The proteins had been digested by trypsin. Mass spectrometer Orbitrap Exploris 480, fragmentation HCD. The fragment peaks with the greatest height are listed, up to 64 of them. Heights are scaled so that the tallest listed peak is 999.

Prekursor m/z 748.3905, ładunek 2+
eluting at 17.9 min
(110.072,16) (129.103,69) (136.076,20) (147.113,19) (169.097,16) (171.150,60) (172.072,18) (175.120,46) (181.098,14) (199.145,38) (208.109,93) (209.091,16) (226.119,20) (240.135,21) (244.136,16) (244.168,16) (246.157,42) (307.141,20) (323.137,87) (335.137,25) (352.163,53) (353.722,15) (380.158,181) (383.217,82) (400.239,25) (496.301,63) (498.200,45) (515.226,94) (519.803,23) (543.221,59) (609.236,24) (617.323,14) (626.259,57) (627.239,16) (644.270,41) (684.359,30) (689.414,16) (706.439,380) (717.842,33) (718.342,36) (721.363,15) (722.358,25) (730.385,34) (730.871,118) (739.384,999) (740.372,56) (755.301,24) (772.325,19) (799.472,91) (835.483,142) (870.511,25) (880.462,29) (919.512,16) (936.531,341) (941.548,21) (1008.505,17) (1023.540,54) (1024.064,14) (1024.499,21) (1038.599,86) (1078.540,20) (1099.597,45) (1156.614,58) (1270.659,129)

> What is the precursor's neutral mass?
1494.766 Da, the result of (m/z minus 1.00728) times 2.

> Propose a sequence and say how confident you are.
QPNGYTEPILHAR (prob. 99%)

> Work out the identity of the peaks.
imm. H (110.07), imm. Y (136.08), int NG (172.07), y1 (175.12), b2-H2O (208.11), b2-NH3 (209.09), b2 (226.12), y2 (246.16), b3-NH3 (323.14), int NGY (335.14), y6++ (353.72), b4-NH3 (380.16), y3 (383.22), y4 (496.30), b5-NH3 (543.22), b6-NH3 (644.27), y12++ (684.36), y6-NH3 (689.41), y6 (706.44), prec-H2O++ (739.38), b7-H2O (772.33), y7 (835.48), y8-NH3 (919.51), y8 (936.53), y9 (1099.60), y10 (1156.61), y11 (1270.66)

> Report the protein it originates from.
Malate synthase G (glcB, Q72E78, Nitratidesulfovibrio vulgaris), residues 706 to 718.

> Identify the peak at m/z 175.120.
The peak at m/z 175.120 is y1: the last residue (R), charge 1+.

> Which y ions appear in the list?
y1, y2, y3, y4, y6, y7, y8, y9, y10, y11 and y12.

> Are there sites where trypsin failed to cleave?
Zero.